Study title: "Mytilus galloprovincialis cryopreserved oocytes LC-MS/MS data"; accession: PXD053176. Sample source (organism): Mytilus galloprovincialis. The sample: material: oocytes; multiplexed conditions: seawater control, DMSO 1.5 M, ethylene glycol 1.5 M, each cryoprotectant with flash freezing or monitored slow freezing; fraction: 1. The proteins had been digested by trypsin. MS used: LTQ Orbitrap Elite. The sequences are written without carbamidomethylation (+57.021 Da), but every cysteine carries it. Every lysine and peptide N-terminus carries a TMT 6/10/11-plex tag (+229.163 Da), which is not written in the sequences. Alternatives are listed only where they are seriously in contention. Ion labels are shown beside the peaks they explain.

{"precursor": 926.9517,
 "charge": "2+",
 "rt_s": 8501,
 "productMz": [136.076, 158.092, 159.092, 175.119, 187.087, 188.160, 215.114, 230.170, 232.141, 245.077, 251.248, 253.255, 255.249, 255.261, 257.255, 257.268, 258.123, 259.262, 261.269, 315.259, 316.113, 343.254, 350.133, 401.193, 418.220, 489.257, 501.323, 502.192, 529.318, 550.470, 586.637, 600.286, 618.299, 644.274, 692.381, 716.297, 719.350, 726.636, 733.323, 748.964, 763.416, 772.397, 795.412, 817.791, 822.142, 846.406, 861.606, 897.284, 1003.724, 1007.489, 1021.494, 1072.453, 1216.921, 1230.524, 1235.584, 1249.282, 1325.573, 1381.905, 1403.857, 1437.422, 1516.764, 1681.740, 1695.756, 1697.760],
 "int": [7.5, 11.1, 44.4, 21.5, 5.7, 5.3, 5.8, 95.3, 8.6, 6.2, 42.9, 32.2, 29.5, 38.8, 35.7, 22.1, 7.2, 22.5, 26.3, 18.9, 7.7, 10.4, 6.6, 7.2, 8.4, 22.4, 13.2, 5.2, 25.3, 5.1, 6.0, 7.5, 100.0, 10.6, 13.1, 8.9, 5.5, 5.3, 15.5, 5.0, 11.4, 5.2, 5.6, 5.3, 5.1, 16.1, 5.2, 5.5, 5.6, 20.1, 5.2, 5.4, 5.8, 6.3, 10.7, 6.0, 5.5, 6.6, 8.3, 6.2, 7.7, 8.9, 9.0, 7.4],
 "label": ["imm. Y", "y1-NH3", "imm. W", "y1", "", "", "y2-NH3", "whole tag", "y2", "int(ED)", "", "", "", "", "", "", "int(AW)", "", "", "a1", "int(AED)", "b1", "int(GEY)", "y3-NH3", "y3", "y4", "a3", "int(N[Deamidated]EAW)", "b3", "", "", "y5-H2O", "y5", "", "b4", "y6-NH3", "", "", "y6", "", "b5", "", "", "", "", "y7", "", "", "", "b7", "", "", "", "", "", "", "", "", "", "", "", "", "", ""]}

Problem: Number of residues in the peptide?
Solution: The peptide has 14 residues.

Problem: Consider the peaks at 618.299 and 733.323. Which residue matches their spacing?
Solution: Spacing 115.024 -> asparagine (N) with deamidation, residue mass 115.027.

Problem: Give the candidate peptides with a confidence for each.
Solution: IGEYAEDLN[Deamidated]EAWGR
Match confidence: 0.99

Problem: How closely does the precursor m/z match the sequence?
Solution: By calculation the m/z is 926.9494, which means an error of +2.5 ppm.

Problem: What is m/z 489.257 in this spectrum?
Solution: For m/z 489.257, the assignment is y4: the last 4 residues (AWGR), charge 1+.

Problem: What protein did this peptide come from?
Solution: VWFD domain-containing protein (MGAL_10B092382A, A0A8B6HNF8), residues 2357 to 2370.

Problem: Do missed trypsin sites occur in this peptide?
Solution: No site was missed.